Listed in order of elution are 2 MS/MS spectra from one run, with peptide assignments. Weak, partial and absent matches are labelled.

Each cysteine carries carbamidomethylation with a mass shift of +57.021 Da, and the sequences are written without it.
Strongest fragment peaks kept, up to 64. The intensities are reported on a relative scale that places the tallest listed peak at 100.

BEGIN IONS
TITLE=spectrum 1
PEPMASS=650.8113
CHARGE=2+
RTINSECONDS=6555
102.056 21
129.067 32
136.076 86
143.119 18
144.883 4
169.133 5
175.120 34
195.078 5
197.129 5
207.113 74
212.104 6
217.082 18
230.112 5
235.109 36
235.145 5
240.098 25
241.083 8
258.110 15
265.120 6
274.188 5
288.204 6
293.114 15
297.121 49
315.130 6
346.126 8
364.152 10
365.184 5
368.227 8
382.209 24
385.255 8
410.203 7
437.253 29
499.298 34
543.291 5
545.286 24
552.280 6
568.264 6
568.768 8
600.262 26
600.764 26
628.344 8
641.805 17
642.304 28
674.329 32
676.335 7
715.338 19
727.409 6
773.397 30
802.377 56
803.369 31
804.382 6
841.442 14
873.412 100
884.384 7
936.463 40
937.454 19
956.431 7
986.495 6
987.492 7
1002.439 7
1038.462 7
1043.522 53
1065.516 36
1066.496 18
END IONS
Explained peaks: 175.120 y1 +R | 274.188 y2 +V | 437.253 y3 +Y | 552.280 y4 +D | 715.338 y5 +Y | 802.377 y6 +S | 873.412 y7 +A | 986.495 y8 +L | 1043.522 y9 +G | 258.110 b2 +Q(deam)Q | 315.130 b3 +G | 240.098 b2-18 | 241.083 b2-17 | 297.121 b3-18 | 410.203 b4-18 | 102.056 a1 | 230.112 a2 | 641.805 parent-18^2 | 642.304 parent-17^2 | 136.076 Y immonium | 987.492 y8 isotope
First choice: Q(deam)QGLASYDYVR, leaning, 75%; or QQ(deam)GLASYDYVR, doubtful, 25%
Source protein: Plectin (PLEC, Q15149)
Location: 3771-3781

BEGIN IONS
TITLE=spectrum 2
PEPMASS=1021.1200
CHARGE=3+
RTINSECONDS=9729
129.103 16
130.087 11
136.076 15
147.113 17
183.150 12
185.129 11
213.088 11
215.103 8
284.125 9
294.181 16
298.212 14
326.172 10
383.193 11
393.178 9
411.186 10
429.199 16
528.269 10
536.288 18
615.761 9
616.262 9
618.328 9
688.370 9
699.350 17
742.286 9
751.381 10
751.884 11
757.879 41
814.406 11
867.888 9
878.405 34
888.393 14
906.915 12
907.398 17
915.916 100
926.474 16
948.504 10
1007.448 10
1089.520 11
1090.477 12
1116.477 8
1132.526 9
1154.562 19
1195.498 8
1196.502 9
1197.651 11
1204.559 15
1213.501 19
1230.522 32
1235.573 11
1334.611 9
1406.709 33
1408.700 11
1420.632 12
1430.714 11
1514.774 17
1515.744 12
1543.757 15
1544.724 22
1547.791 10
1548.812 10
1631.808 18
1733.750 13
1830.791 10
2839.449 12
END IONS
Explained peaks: 147.113 y1 +K | 294.181 y2 +F | 536.288 y4 +NQ | 699.350 y5 +Y | 926.474 y7 +NL | 1089.520 y8 +Y | 1204.559 y9 +D | 1420.632 y11 +SE | 1733.750 y14 +PSE | 1830.791 y15 +P | 915.916 y15^2 | 326.172 b3 +PLD | 383.193 b4 +G | 888.393 b9 | 1116.477 b11 +NN | 1230.522 b12 +N | 129.103 y1-18 | 130.087 y1-17 | 906.915 y15-18^2 | 907.398 y15-17^2 | 1213.501 b12-17 | 183.150 a2 | 411.186 int(PPSE) | 136.076 Y immonium
First choice: PLDGTTSTDNNNPPSESEDYNLYNQFK as its M+1 isotope, fairly confident, 90%
Source protein: Rab3 GTPase-activating protein catalytic subunit (RAB3GAP1, Q15042)
Location: 423-449
Residues whose order the peaks leave open: P1-D3, T5-D9, P14-E16, S17-E18, N21-L22, N24-Q25

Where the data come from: The sample analysed here came from Homo sapiens. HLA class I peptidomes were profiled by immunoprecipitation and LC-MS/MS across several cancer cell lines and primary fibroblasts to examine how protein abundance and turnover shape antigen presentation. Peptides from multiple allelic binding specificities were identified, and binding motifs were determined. Sample conditions: material: cells; extract: HLA class I bound peptides (immunoprecipitation); fraction: SCX fraction 1. Note that fragmentation was by HCD.